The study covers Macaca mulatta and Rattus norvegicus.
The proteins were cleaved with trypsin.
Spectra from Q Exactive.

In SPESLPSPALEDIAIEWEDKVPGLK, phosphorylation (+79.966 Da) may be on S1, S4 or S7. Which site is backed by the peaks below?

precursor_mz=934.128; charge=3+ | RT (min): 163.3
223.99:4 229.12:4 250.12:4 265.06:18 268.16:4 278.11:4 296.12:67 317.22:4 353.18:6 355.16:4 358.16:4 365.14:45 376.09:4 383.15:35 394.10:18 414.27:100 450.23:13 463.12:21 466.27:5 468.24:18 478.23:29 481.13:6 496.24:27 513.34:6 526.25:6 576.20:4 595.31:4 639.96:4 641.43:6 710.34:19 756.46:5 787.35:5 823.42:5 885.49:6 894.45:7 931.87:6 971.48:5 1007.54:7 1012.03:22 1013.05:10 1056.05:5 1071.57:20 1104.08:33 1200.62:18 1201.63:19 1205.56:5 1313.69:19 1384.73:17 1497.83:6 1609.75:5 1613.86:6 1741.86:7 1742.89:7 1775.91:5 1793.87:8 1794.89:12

The modified site is S1, giving S[+79.9663]PESLPSPALEDIAIEWEDKVPGLK. Looking at b2 at 265.06 and b3 at 394.10, the match is with S1, not with S4. ion(s): b2 at 265.06, b3 at 394.10 and y20(2+) at 1104.08 | fits: S1 | does not fit: S7.

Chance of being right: 0.99
Explained peaks: internal DI = 229.12 | b2 = 265.06 | internal PGL = 268.16 | b3-98 = 296.12 | y3 = 317.22 | internal PSPA = 353.18 | internal LED = 358.16 | b3-18 = 376.09 | b4-98 = 383.15 | b3 = 394.10 | y4 = 414.27 | b4-18 = 463.12 | b4 = 481.13 | b5-98 = 496.24 | y5 = 513.34 | internal PALED = 526.25 | b5-18 = 576.20 | y6 = 641.43 | y7 = 756.46 | y8 = 885.49 | y18(2+) = 1012.03 | y9 = 1071.57 | y20(2+) = 1104.08 | y10 = 1200.62 | y10 13C = 1201.63 | b12-98 = 1205.56 | y11 = 1313.69 | y12 = 1384.73 | y13 = 1497.83